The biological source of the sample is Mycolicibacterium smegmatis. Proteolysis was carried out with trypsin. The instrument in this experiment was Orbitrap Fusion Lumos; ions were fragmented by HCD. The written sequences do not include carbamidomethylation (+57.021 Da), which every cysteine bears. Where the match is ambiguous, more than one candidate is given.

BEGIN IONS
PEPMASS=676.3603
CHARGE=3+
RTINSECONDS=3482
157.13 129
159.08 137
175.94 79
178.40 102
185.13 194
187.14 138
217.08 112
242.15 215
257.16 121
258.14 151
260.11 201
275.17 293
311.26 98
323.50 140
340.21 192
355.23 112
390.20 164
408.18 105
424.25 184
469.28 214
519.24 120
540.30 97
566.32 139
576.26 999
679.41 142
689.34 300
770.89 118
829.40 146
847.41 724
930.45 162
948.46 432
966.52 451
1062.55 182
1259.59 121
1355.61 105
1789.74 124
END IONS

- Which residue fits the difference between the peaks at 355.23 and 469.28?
  The residue matching the gap of 114.05 is asparagine (N), residue mass 114.04.

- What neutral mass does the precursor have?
  The neutral mass is 2026.059 Da, from (m/z − 1.00728) × 3.

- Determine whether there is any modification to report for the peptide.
  No, none.

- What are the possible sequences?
  LAGLNPLASELTGTIGEDQK (99%)

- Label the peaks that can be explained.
  576.26 is y5, 847.41 is y8, 966.52 is b10, 948.46 is y9, 689.34 is y6, 275.17 is y2, 242.15 is b3, 469.28 is b5, 185.13 is b2, 390.20 is y3, 930.45 is y9-H2O, 258.14 is y2-NH3, 829.40 is y8-H2O, 679.41 is b7, 566.32 is b6, 159.08 is int(AS), 157.13 is a2, 257.16 is y2-H2O, 519.24 is y4, 770.89 is y15-H2O++, 217.08 is int(SE), 355.23 is b4

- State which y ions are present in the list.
  y2, y3, y4, y5, y6, y8 and y9.

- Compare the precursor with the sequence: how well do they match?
  The theoretical value, m/z 676.3600, yields a relative error of +0.4 ppm.

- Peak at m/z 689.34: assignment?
  The ion observed at m/z 689.34 is y6. It represents the last 6 residues (IGEDQK), charge 1+.